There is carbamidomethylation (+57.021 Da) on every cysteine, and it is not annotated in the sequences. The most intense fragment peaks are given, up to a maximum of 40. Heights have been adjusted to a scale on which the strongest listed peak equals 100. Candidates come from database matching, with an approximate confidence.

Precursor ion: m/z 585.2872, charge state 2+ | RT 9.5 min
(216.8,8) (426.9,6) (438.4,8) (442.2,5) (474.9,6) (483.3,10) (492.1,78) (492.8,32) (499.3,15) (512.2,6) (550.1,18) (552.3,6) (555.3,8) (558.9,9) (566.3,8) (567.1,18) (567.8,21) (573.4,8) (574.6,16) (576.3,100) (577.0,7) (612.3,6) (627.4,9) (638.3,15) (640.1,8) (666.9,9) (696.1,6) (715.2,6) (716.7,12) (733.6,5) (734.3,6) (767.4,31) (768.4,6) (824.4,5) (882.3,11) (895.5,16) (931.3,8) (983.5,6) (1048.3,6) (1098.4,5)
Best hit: ADTDETVYKK
Assignment confidence: very high
PTMs: none
Chemical formula: C50H80N12O20
Calculated mass: 1168.5612 Da
Share of listed intensity explained: 54%
Bonds covered: 7 of 9
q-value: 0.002
Protein match: Cof subfamily protein (Haloacid dehalogenase superfamily)/HAD superfamily hydrolase (TIGR01484 family) (C8U37_102174, A0A2T5IQH3)
Protein's organism: Trichococcus patagoniensis
Neutral mass: 1168.560 Da
Residues whose order the peaks leave open: T6-V7
Fragment annotation:
- y3, 438.4
- y8-H2O++, 483.3
- y8++, 492.1
- y9++, 550.1
- parent-H2O++, 576.3
- y5, 638.3
- y6, 767.4
- y6 isotope, 768.4
- y7, 882.3
- b8, 895.5
- y8, 983.5
- y9, 1098.4

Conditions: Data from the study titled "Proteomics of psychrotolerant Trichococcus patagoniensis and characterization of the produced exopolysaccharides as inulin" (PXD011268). Taxon: Trichococcus patagoniensis. Protein digestion was performed with trypsin. The mass spectrometer used was LTQ Orbitrap, with CID as the fragmentation method. Low-resolution MS/MS; allow 0.5 m/z on fragment masses.